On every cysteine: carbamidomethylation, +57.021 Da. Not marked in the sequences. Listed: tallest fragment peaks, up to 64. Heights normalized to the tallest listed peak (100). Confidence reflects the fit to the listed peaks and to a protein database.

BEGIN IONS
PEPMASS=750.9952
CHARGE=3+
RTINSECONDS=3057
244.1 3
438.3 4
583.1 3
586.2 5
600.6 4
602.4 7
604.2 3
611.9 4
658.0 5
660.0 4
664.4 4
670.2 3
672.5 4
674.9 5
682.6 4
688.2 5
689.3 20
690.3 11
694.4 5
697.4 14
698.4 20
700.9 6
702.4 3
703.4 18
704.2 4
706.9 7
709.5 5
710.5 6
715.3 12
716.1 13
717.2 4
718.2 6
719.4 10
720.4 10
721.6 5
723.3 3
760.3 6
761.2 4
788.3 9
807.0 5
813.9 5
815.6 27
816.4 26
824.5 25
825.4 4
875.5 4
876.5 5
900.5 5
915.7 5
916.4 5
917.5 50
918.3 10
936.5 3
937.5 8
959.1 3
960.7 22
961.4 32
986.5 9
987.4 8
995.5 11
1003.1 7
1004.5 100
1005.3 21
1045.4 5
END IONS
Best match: DQSSWQNSDASQEVGGHQER(+6.02)
Match probability: 0.99
Lower-ranked matches: none in contention
Chemical formula: C83[13C]6H133N31O38; Mass error: +0.4 ppm; Bonds covered: 11 of 19; Protein: 182 kDa tankyrase-1-binding protein (TNKS1BP1, Q9C0C2); Residues: 1044-1063; Organism: Homo sapiens
Matched peaks: 438.3 = y_3, 689.3 = y_6, 788.3 = y_7, 1045.4 = y_9, 602.4 = y_11++, 660.0 = y_12++, 703.4 = y_13++, 760.3 = y_14++, 824.5 = y_15++, 961.4 = y_17++, 1004.5 = y_18++, 244.1 = b_2, 604.2 = b_5, 815.6 = y_15-H2O++, 995.5 = y_18-H2O++, 586.2 = b_5-H2O, 715.3 = b_6-NH3, 917.5 = y_8 or y_16++, 690.3 = y_6 13C

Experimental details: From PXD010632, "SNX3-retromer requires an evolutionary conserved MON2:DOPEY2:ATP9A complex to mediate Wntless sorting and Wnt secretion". Sample organism: Homo sapiens. The study identifies interaction partners of the retromer-associated sorting nexin SNX3 in human cells to understand how SNX3-retromer sorts the Wnt chaperone Wntless. GFP, GFP-SNX3 and GFP-SNX12 expressing RPE-1 cells were SILAC-labelled, immunoisolated with GFP traps, pooled and analysed together in one multiplexed LC-MS/MS dataset. SILAC-labelled (light/medium/heavy) RPE-1 cells lysed in NP40 buffer; GFP nanotrap immunoisolation; pooled beads eluted in LDS buffer; SDS-PAGE separation; LC-MS/MS on LTQ Orbitrap Velos. The sample: strain: RPE-1; material: cell lysate; extract: GFP nanotrap immunoprecipitation; silac channels: GFP (light), GFP-SNX3 (medium), GFP-SNX12 (heavy). The protein sample was treated with trypsin for digestion. Spectra were acquired by CID fragmentation; the instrument was LTQ Orbitrap Velos. The fragment scans are low resolution (about ±0.5 m/z).